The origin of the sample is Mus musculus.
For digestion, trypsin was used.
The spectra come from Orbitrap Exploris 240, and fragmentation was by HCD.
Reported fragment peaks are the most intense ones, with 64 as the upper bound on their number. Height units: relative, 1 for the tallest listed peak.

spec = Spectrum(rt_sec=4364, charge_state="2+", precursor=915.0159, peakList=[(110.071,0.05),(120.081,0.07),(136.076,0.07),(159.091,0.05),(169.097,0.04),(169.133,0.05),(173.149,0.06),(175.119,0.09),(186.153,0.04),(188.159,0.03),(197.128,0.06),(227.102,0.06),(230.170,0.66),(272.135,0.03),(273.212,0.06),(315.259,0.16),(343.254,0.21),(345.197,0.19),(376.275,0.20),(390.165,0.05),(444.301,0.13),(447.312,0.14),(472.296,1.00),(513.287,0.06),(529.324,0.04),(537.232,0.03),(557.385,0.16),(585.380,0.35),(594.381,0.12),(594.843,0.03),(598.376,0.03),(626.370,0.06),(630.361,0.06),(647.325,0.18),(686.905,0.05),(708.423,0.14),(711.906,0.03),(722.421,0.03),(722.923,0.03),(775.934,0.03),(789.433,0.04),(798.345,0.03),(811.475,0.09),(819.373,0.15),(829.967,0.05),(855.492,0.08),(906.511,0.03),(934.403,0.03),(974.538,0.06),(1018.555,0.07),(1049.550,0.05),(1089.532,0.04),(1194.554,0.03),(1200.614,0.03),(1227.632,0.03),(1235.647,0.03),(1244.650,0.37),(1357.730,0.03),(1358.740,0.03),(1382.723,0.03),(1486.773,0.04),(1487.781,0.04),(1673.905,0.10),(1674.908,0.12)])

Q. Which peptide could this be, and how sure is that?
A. [TMT6plex]-IEIPEYFNFAK[TMT6plex]
Posterior probability: 99%

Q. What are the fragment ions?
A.
120.08 → Imm-F
136.08 → Imm-Y
227.10 → internal-PE
230.17 → cleaved tag
315.26 → a1
343.25 → b1
376.28 → y1
390.17 → internal-PEY
444.30 → a2
447.31 → y2
472.30 → b2
537.23 → internal-PEYF
557.39 → a3
585.38 → b3
594.38 → y3
708.42 → y4
798.35 → internal-PEYFNF
811.48 → b5
855.49 → y5
974.54 → b6
1018.56 → y6
1227.63 → y8-NH3
1235.65 → b8
1244.65 → y8
1357.73 → y9
1358.74 → y9 iso1
1382.72 → b9
1486.77 → y10
1487.78 → y10 iso1

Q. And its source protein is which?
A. Acyl-coenzyme A synthetase ACSM3, mitochondrial (Acsm3, Q3UNX5), residues 46 to 56.